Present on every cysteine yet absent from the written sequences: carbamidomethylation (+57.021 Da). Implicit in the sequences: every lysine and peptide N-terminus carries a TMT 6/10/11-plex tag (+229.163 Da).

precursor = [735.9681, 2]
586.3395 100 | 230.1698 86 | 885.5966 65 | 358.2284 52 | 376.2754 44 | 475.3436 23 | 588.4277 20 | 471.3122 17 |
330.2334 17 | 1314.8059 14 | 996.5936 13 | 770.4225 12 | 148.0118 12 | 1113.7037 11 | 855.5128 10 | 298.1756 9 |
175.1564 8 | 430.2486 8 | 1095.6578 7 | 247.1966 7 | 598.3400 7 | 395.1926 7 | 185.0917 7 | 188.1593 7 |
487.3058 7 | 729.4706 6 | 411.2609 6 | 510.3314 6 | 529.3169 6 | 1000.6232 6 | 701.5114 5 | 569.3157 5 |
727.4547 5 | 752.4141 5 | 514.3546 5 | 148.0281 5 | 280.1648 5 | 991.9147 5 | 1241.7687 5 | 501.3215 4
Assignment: QLDPSLLVK
How sure: confident, 99%
Formula: C62[13C]8H121N13[15N]2O18 | Error: -0.5 ppm | Intensity explained: 81% | From protein: Trinucleotide repeat-containing gene 6A protein (Tnrc6a, Q3UHK8) | Protein positions: 1395-1403
Identified fragments:
PS internal: 185.0917
tag ion: 230.1698
PSL-H2O internal: 280.1648
PSL internal: 298.1756
a1: 330.2334
b1: 358.2284
y1: 376.2754
PSLL internal: 411.2609
b2: 471.3122
y2: 475.3436
PSLLV internal: 510.3314
b3-NH3: 569.3157
b3: 586.3395
y3: 588.4277
y4: 701.5114
prec-NH3++: 727.4547
b5-H2O: 752.4141
b5: 770.4225
y6: 885.5966
b7: 996.5936
y7: 1000.6232
b8: 1095.6578
y8: 1113.7037

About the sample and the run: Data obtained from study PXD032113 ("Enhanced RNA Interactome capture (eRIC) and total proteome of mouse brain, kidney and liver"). The specimen is from Mus musculus. Conditions of this sample: strain: C57BL/6J; genotype: wild type. The digest was prepared with trypsin. Recorded on Orbitrap Fusion Lumos.